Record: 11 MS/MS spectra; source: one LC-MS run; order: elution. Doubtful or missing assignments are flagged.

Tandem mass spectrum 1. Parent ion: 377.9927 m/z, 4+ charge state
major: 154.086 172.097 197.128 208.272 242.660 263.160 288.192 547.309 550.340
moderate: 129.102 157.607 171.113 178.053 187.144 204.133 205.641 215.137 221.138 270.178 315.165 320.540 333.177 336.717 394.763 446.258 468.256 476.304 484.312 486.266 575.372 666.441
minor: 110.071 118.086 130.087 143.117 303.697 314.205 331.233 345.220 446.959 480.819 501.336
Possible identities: none found

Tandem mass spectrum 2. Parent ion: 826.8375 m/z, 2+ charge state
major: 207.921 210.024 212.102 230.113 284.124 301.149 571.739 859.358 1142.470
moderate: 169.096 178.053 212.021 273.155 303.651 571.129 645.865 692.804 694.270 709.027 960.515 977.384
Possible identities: no confident match

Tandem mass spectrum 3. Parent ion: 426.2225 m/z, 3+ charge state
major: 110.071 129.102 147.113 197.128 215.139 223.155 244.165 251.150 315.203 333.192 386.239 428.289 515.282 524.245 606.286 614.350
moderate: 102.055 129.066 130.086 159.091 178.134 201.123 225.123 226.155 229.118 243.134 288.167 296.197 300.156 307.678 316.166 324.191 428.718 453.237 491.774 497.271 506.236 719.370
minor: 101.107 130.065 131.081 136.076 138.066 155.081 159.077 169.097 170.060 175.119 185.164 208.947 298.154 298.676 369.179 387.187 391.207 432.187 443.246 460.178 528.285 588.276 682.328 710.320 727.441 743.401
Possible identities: not identified

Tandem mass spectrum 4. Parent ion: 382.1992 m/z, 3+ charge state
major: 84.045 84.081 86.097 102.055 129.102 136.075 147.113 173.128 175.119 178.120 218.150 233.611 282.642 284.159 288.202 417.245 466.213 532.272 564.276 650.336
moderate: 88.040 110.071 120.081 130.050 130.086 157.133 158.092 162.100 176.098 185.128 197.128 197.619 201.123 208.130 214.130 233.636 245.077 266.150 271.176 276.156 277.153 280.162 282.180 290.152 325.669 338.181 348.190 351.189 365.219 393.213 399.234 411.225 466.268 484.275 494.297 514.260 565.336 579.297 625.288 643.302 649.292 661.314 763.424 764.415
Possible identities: not identified
Several fragments fit a peptide of similar m/z: GRHDLALYAK/3 at m/z 381.88, with y1 147.11, b2 214.13, y2 218.15, b3 351.19, b4 466.21, y4 494.30, y5 565.34, b5 579.30, b6 650.34, b7 763.42

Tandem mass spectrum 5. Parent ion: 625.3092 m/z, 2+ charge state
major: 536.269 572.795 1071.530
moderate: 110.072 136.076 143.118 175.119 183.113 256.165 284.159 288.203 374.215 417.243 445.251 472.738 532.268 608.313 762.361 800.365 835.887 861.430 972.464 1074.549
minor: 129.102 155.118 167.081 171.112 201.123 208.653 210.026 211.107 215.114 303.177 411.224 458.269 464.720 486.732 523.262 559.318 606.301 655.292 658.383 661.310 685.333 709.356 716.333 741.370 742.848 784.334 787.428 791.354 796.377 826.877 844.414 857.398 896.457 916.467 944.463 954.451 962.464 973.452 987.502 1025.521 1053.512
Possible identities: not identified

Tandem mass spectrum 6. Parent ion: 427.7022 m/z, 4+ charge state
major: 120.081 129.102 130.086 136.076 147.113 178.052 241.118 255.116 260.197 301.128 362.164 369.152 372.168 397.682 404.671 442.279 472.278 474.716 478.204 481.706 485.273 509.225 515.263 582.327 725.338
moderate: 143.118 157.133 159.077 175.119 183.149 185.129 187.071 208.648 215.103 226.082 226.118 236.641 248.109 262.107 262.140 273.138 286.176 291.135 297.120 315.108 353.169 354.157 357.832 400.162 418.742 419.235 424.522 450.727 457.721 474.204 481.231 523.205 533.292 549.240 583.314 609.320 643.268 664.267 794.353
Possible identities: none found

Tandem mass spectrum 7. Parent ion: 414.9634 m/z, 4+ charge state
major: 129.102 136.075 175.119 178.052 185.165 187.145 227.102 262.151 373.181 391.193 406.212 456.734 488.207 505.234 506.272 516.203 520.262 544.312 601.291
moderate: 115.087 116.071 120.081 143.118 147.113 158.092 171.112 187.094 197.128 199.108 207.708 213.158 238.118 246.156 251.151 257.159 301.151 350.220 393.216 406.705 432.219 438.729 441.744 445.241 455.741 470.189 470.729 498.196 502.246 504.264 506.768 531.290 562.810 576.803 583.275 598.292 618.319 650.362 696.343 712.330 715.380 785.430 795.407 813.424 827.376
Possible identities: unassigned

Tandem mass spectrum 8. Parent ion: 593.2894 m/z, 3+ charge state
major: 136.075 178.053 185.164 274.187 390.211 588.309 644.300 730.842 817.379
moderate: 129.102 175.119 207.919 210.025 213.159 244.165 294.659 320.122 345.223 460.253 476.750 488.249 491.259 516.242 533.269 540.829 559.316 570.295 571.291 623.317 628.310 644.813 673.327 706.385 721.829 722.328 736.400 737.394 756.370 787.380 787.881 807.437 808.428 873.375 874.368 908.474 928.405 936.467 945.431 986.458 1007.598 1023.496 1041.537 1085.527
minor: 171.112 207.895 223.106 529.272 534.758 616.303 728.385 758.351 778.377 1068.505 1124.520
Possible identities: unidentified

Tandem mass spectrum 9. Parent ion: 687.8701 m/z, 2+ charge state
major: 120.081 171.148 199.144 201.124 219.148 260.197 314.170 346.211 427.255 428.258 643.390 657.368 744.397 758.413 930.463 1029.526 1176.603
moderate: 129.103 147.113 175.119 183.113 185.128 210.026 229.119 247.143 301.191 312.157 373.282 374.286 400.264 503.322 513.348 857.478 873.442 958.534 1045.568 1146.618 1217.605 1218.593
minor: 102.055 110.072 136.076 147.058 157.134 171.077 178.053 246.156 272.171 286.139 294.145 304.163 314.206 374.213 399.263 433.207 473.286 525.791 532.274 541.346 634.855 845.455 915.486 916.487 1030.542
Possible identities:
1) EVTSTVDGLVQAR, 90%
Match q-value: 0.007 | Taxon: Amycolatopsis mediterranei
Peak assignments: [(758.41, "y7"), (201.12, "a2"), (643.39, "y6"), (175.12, "y1"), (857.48, "y8"), (1045.57, "y10"), (229.12, "b2"), (1146.62, "y11"), (312.16, "b3-H2O"), (958.53, "y9"), (374.21, "y3"), (286.14, "int. DGL"), (473.29, "y4"), (102.06, "a1"), (246.16, "y2")]
Probable second peptide in the scan: VVFVGESPSAQVR/2 at m/z 687.87, with b2 199.14, b3 346.21, y6 657.37, y7 744.40, y8 873.44, y9 930.46, y11 1176.60

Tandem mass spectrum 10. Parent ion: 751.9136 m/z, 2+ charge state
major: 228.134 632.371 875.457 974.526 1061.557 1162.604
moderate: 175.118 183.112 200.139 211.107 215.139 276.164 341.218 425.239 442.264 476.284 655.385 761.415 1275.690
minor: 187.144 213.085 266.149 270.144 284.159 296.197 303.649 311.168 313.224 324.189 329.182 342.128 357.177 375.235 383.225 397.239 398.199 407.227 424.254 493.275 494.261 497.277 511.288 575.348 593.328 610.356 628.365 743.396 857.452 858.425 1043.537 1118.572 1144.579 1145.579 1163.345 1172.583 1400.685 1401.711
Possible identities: no peptide assigned

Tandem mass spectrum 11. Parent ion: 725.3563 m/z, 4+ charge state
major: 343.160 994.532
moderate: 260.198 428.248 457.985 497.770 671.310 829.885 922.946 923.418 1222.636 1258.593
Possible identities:
1) ATPEALAESALWEASLFAEHDFHDIK, 60%
Peak assignments: [(922.95, "y15++"), (1258.59, "y10"), (829.89, "y14++"), (260.20, "y2")]

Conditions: The sample was prepared from Amycolatopsis mediterranei S699. Protease: trypsin. Data were collected on Q Exactive.